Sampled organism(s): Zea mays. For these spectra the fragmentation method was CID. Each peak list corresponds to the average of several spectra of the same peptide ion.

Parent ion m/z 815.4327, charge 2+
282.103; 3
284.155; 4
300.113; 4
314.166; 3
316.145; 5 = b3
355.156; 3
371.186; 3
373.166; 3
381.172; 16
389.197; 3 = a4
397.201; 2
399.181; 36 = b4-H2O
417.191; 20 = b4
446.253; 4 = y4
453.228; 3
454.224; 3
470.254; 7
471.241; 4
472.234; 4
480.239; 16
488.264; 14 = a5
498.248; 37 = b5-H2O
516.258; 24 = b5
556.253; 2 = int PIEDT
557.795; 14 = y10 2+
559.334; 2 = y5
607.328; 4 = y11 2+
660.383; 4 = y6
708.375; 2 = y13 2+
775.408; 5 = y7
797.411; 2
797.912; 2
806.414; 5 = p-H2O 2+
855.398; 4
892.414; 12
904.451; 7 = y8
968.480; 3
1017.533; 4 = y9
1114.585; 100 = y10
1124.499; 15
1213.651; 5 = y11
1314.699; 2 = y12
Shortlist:
  VDTTVPIEDTIGELK: 0.99
Molecular formula: C71H120N16O27 | Explained intensity: 72% | Bonds covered: 10 of 14